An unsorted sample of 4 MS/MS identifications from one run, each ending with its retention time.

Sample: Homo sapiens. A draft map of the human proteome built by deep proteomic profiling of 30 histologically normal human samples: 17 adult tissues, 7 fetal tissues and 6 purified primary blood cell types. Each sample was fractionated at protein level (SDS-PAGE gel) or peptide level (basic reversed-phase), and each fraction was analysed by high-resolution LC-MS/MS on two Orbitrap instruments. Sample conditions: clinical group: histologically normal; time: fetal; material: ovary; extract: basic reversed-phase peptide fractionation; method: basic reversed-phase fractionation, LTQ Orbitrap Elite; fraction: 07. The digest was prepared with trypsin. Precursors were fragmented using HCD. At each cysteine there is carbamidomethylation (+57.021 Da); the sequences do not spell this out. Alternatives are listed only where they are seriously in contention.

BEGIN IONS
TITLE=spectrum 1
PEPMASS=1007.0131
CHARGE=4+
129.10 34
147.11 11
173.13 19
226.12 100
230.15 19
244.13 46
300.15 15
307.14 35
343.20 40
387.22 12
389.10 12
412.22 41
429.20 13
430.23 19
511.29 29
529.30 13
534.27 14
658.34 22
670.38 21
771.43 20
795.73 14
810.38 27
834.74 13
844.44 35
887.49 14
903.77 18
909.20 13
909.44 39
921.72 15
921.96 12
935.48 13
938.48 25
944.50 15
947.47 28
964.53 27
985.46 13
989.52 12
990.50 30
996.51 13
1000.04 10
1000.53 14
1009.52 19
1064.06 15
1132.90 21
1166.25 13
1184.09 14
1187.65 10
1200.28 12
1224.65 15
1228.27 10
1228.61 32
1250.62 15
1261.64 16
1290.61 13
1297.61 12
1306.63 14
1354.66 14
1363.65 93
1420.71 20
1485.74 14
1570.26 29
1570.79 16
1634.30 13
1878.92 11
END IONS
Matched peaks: {"y(1)": 147.11, "y(2)": 307.14, "y(4)": 534.27, "y(6)": 810.38, "y(7)": 938.48, "y(8)": 1009.52, "y(10)": 1224.65, "y(15)²⁺": 935.48, "y(17)²⁺": 1064.06, "y(19)³⁺": 795.73, "y(20)²⁺": 1250.62, "y(22)²⁺": 1363.65, "y(22)³⁺": 909.44, "y(27)²⁺": 1634.30, "y(29)³⁺": 1166.25, "y(31)³⁺": 1228.27, "b(2)": 244.13, "b(3)": 343.20, "b(4)": 430.23, "b(5)": 529.30, "b(8)": 887.49, "b(9)": 944.50, "y(1)-H2O": 129.10, "y(19)-H2O²⁺": 1184.09, "y(21)-NH3²⁺": 1306.63, "y(22)-H2O²⁺": 1354.66, "b(2)-H2O": 226.12, "b(4)-H2O": 412.22, "b(5)-H2O": 511.29, "int. TK": 230.15, "int. EGL": 300.15, "int. VSVT": 387.22, "int. EGLE": 429.20, "y(31)³⁺ M+1": 1228.61}
Putative peptide: [+43.0058]-SLVSVTKEGLELPEDEEEKKKMEESKAKFENLCK
Chance of being right: 0.99
Not ruled out: none found
RT: 54.9 min

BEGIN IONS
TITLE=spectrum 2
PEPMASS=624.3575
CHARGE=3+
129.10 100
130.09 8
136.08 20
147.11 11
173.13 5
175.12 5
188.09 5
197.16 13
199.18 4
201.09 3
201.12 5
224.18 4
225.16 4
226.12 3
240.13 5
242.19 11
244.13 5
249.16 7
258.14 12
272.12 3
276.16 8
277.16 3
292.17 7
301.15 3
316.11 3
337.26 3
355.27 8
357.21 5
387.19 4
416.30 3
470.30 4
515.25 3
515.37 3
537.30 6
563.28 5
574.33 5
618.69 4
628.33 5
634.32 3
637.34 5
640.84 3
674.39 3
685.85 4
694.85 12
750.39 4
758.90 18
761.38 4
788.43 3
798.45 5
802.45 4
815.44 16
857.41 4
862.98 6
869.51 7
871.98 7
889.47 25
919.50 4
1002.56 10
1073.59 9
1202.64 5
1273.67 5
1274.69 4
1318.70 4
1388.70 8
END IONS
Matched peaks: {"y(1)": 147.11, "y(2)": 276.16, "y(5)": 674.39, "y(6)": 802.45, "y(7)": 889.47, "y(8)": 1002.56, "y(9)": 1073.59, "y(9)²⁺": 537.30, "y(10)": 1202.64, "y(11)": 1273.67, "y(11)²⁺": 637.34, "y(12)": 1388.70, "y(12)²⁺": 694.85, "y(13)²⁺": 758.90, "y(14)²⁺": 815.44, "y(15)²⁺": 871.98, "b(2)": 242.19, "b(3)": 355.27, "b(8)": 869.51, "b(14)²⁺": 798.45, "b(15)²⁺": 862.98, "y(1)-H2O": 129.10, "y(1)-NH3": 130.09, "y(2)-H2O": 258.14, "y(3)-H2O": 387.19, "y(11)-H2O²⁺": 628.33, "y(12)-H2O²⁺": 685.85, "y(13)-NH3²⁺": 750.39, "b(2)-H2O": 224.18, "b(2)-NH3": 225.16, "b(3)-H2O": 337.26, "parent-NH3³⁺": 618.69, "int. LS-CO": 173.13, "int. AE": 201.09, "int. LS": 201.12, "int. KD": 244.13, "int. AEA": 272.12, "int. DAE": 316.11, "int. LKD": 357.21, "int. LLKD": 470.30}
Putative peptide: KLLKDAEALSQRLEEK
Chance of being right: 0.99
Not ruled out: none found
RT: 45.5 min

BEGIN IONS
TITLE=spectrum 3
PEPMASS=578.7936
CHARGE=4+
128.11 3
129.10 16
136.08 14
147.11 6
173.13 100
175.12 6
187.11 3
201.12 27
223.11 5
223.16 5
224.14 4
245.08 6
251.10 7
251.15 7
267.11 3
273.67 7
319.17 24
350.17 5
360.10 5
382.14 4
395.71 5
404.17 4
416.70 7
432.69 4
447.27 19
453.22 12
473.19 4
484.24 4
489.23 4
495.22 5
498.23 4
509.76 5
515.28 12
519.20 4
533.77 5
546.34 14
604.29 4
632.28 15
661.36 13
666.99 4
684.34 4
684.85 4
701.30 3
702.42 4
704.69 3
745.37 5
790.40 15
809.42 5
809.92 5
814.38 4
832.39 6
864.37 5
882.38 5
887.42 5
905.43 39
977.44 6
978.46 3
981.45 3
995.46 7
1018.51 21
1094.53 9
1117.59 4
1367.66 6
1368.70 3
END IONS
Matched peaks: {"y(1)": 175.12, "y(3)": 319.17, "y(4)": 447.27, "y(4)²⁺": 224.14, "y(5)": 546.34, "y(5)²⁺": 273.67, "y(6)": 661.36, "y(7)": 790.40, "y(7)²⁺": 395.71, "y(8)": 905.43, "y(8)²⁺": 453.22, "y(9)": 1018.51, "y(9)²⁺": 509.76, "y(10)": 1117.59, "y(12)": 1367.66, "y(12)²⁺": 684.34, "y(14)²⁺": 809.42, "y(17)³⁺": 666.99, "y(18)³⁺": 704.69, "b(2)": 201.12, "b(7)": 832.39, "b(7)²⁺": 416.70, "y(8)-H2O": 887.42, "b(7)-H2O": 814.38, "a(2)": 173.13, "int. SY-CO": 223.11, "int. HI-CO": 223.16, "int. DE": 245.08, "int. SY": 251.10, "int. HI": 251.15, "int. EH": 267.11, "int. SYV": 350.17, "int. DED": 360.10, "int. DEH": 382.14, "int. EHH": 404.17, "int. IDED": 473.19, "int. LDEH": 495.22, "int. DEHH": 519.20, "Y immonium": 136.08, "y(12)²⁺ M+1": 684.85, "y(14)²⁺ M+1": 809.92}
Putative peptide: SLLDEHHISYVIDEDVKSGR
Chance of being right: 0.99
Not ruled out: none found
RT: 53.3 min

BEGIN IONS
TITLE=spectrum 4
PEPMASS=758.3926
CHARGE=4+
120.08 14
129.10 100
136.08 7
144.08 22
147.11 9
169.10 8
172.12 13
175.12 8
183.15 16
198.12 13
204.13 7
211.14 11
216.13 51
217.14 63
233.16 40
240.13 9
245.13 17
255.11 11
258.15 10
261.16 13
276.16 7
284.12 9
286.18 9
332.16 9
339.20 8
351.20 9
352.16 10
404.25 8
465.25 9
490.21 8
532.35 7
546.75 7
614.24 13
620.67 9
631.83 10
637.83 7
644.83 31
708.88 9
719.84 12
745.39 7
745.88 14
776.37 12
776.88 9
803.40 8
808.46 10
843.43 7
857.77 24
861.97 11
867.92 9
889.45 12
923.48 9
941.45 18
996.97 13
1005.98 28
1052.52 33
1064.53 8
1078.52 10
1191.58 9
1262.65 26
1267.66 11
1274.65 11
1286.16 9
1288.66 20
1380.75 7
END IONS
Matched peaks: {"y(1)": 147.11, "y(2)": 276.16, "y(3)": 404.25, "y(4)": 532.35, "y(6)": 808.46, "y(7)": 923.48, "y(8)": 1052.52, "y(10)": 1267.66, "y(11)": 1380.75, "y(22)²⁺": 1286.16, "y(22)³⁺": 857.77, "b(2)": 245.13, "b(3)": 332.16, "b(13)²⁺": 719.84, "b(14)²⁺": 776.37, "y(1)-H2O": 129.10, "y(2)-H2O": 258.15, "b(9)-NH3": 941.45, "a(2)": 217.14, "int. PAD": 284.12, "int. DVH": 352.16, "int. PADSQD": 614.24, "F immonium": 120.08}
Putative peptide: MISKPADSQDVHELVLSKEDFEKKEK
Chance of being right: 0.99
Not ruled out: none found
RT: 40.3 min